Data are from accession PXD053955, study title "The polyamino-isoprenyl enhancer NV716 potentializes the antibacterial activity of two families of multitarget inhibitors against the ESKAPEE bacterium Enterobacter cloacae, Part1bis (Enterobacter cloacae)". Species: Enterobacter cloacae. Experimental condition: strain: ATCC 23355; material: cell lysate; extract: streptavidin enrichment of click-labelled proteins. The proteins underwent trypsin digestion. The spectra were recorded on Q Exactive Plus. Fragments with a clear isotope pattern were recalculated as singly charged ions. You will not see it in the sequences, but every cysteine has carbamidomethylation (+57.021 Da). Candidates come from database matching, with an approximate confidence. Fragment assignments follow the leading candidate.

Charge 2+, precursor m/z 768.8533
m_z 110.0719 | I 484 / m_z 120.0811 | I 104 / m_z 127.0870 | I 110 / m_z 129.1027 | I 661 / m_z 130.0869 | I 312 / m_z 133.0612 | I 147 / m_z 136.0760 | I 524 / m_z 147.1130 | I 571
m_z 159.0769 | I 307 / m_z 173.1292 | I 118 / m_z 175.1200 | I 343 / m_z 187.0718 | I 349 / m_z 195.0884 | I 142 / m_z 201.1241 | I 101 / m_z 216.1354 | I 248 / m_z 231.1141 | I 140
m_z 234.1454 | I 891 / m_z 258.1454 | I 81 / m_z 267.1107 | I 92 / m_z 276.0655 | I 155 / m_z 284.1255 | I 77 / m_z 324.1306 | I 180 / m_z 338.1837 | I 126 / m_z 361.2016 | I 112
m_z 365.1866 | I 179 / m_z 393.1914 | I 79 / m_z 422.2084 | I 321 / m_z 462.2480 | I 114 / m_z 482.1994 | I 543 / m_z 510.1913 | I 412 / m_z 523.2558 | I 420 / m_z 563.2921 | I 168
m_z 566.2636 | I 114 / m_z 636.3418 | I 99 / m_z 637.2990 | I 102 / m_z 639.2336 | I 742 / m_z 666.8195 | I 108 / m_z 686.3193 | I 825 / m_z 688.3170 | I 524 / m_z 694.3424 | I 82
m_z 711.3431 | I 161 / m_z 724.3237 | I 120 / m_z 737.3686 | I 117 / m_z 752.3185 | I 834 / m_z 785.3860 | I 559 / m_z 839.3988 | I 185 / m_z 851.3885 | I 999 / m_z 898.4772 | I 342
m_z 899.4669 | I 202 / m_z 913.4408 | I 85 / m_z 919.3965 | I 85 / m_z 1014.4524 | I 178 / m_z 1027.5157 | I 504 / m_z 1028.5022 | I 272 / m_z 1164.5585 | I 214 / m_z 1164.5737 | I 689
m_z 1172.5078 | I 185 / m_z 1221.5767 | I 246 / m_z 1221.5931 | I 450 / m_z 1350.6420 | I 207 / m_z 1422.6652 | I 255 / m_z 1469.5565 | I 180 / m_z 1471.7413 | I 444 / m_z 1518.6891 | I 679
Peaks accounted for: 147.1130 is y1, 234.1454 is y2, 365.1866 is y3, 422.2084 is y4, 523.2558 is y5, 686.3193 is y6, 785.3860 is y7, 393.1914 is y7 2+, 898.4772 is y8, 1027.5157 is y9, 1164.5737 is y10, 1221.5931 is y11, 1350.6420 is y12, 711.3431 is y13 2+, 187.0718 is b2, 510.1913 is b5, 639.2336 is b6, 752.3185 is b7, 851.3885 is b8, 1014.4524 is b9, 129.1027 is y1-H2O, 130.0869 is y1-NH3, 216.1354 is y2-H2O, 666.8195 is y12-H2O 2+, 159.0769 is a2, 482.1994 is a5, 724.3237 is a7, 195.0884 is GH internal, 267.1107 is HE internal, 324.1306 is EGH internal, 110.0719 is H immonium, 136.0760 is Y immonium
Rank 1: DAEGHELVYTGMSK
How sure: 0.99
PTMs: none
Explained intensity: 69%
Cleavages seen: 13 of 13
Observed mass: 1535.692 Da